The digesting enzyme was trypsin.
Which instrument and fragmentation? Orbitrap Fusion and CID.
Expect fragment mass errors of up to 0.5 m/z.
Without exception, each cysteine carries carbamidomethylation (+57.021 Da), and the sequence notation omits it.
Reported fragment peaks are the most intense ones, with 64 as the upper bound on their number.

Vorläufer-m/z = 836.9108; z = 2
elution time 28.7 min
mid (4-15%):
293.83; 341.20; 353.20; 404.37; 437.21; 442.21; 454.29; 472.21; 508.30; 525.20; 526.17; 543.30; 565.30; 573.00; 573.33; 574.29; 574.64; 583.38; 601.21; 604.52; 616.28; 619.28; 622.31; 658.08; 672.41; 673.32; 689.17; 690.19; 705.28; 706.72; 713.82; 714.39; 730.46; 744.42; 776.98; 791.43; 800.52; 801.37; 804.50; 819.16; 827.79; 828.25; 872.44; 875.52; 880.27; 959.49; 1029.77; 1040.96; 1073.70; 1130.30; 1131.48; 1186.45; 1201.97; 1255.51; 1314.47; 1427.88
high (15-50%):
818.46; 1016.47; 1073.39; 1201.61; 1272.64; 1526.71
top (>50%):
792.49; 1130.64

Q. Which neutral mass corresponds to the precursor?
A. (m/z − 1.00728) × 2 = 1671.807 Da.

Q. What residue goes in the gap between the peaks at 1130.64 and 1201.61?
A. It works out to 70.97, which fits alanine (A) (residue mass 71.04).

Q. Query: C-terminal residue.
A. K, that is, lysine.

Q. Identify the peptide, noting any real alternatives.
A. SQGQAAGGGSQQEQLVK, 99%

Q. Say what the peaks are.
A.
341.20 → y3-H2O
454.29 → b5-H2O
472.21 → b5
525.20 → b6-H2O
526.17 → b6-NH3
543.30 → b6
583.38 → b7-NH3
616.28 → y5
714.39 → b9
744.42 → y6
801.37 → b10
827.79 → prec-H2O++
872.44 → y7
959.49 → y8
1016.47 → y9
1073.39 → y10
1130.64 → y11
1131.48 → y11 M+1
1186.45 → b13
1201.61 → y12
1272.64 → y13
1314.47 → b14
1526.71 → b16